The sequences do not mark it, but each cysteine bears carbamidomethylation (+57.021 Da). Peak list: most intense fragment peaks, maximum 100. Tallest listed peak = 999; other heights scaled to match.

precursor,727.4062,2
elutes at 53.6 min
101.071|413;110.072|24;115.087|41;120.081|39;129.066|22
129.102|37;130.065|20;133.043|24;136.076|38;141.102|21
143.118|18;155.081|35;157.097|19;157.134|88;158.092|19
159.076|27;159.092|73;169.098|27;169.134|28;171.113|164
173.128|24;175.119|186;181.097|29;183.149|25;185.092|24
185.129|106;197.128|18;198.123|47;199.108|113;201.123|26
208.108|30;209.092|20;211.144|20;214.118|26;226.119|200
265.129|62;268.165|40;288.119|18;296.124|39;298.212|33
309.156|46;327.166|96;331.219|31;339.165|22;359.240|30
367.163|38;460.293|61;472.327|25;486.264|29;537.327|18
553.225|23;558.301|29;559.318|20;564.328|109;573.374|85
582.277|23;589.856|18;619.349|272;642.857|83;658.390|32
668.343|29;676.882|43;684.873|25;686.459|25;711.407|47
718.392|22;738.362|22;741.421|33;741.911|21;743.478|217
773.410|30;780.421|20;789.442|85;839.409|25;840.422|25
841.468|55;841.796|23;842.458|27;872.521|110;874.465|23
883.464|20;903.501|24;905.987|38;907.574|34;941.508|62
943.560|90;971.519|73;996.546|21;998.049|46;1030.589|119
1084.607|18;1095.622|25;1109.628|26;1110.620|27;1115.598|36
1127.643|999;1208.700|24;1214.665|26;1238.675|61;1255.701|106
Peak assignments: 1127.64: y(11), 101.07: Imm-Q, 619.35: y(12)-18(2+), 743.48: y(7), 226.12: int PQ, 175.12: y(1), 171.11: a(2), 1030.59: y(10), 199.11: b(2), 872.52: y(8), 564.33: y(11)(2+), 1255.70: y(12), 327.17: b(3), 943.56: y(9), 573.37: y(5), 1238.68: y(12)-17, 460.29: y(4), 198.12: int PQ-28, 309.16: b(3)-18, 676.88: y(13)(2+), 359.24: y(3), 181.10: b(2)-18, 1110.62: y(11)-17, 159.08: int SA, 1109.63: y(11)-18, 686.46: y(6), 185.09: int PS, 158.09: y(1)-17, 157.10: int PS-28, 288.12: int SAE
Candidate: TPQPSAEGLLTALR (confidence 0.99)
PTMs: none
Chemical formula: C63H108N18O21
Calculated monoisotopic mass: 1452.7936 Da
Precursor mass error: +2.9 ppm
Share of listed intensity explained: 62%
Bond coverage: 12 of 13
Source protein: High-affinity branched chain amino acid ABC transporter, amino acid-binding protein (FRAAL0792, Q0RSK1)
Looks chimeric with: ALLAEGGDRIVLPTDVVVADR (3+, m/z 727.07): 185.13: b(2), 298.21: b(3), 559.32: y(5), 658.39: y(6), 874.47: y(8), 883.46: b(9), 971.52: y(9), 996.55: b(10), 1084.61: y(10), 1095.62: b(11), 1208.70: b(12)

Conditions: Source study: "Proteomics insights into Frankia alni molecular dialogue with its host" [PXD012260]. Source organism: Frankia alni ACN14a. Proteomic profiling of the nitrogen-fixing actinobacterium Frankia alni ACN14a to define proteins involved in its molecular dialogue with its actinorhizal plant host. Conditions of this sample: strain: ACN14a. Proteins were subjected to digestion with trypsin. Data acquired on Q Exactive.